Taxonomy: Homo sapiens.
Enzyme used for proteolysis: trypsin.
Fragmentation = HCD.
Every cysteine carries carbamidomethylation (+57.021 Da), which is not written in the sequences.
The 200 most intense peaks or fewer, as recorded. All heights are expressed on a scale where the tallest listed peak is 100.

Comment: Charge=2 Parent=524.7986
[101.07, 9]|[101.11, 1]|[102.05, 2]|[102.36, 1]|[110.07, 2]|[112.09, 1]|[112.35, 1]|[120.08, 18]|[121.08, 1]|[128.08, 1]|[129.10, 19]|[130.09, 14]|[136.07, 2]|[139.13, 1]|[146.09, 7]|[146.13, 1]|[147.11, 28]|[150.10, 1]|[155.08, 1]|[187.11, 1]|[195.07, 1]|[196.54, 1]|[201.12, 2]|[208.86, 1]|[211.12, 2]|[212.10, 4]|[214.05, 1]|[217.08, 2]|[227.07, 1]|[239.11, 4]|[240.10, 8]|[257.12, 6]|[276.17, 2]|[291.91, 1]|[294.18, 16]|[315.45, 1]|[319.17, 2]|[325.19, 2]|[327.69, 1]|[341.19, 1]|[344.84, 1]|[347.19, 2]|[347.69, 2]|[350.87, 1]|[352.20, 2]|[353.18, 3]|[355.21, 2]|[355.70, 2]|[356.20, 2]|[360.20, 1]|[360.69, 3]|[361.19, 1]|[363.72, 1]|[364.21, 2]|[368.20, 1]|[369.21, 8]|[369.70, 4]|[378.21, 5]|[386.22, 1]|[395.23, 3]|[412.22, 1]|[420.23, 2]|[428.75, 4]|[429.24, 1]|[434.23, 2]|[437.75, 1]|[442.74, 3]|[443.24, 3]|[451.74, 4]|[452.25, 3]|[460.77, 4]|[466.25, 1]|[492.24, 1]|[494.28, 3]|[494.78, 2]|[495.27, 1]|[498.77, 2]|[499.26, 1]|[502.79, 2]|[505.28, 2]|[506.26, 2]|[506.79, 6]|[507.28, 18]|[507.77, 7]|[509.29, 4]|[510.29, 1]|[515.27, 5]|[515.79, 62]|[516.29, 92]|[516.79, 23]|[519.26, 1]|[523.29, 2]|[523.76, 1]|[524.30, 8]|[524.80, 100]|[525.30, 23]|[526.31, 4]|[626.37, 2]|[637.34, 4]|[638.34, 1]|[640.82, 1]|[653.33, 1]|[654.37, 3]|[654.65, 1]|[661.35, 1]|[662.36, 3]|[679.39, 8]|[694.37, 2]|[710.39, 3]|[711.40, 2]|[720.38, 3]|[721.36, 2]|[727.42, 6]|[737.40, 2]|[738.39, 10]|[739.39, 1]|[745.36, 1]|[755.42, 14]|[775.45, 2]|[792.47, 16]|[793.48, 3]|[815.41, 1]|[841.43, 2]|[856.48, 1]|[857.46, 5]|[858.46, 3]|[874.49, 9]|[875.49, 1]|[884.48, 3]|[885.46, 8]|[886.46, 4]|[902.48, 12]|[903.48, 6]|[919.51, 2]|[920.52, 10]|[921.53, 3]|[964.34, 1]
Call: QQIRQTFK
P(correct): 0.99
Close rivals: none
Modified residues: none
Molecular formula: C46H77N15O13
Theoretical neutral mass: 1047.5825 Da
Error: +0.1 ppm
Measured neutral mass: 1047.583 Da
Residues the ladder does not order: R4-Q5
Peak annotations:
  101.07 a1
  101.11 Imm-K
  112.09 Imm-R-NH3
  120.08 Imm-F
  121.08 Imm-F iso1
  129.10 y1-H2O
  130.09 y1-NH3
  147.11 y1
  239.11 b2-H2O
  240.10 b2-NH3
  257.12 b2
  276.17 y2-H2O
  294.18 y2
  319.17 b5-NH3++
  327.69 b5++
  352.20 b3-H2O
  353.18 b3-NH3
  368.20 RQT-H2O internal
  369.21 b6-H2O++
  369.70 b6-NH3++
  378.21 b6++
  386.22 RQT internal
  395.23 y3
  442.74 b7-H2O++
  443.24 b7-H2O++ iso1
  451.74 b7++
  452.25 y7-NH3++
  460.77 y7++
  506.26 y4-NH3
  509.29 b4-NH3
  510.29 b4-NH3 iso1
  515.79 parent-H2O++
  516.29 parent-NH3++
  516.79 parent-NH3++ iso1
  524.80 parent++
  525.30 parent++ iso1
  526.31 QIRQ internal
  626.37 a5
  637.34 b5-NH3
  638.34 b5-NH3 iso1
  654.37 b5
  662.36 y5-NH3
  679.39 y5
  727.42 a6
  737.40 b6-H2O
  738.39 b6-NH3
  739.39 b6-NH3 iso1
  755.42 b6
  775.45 y6-NH3
  792.47 y6
  793.48 y6 iso1
  874.49 a7
  885.46 b7-NH3
  886.46 b7-NH3 iso1
  902.48 b7
  903.48 b7 iso1
  920.52 y7
  921.53 y7 iso1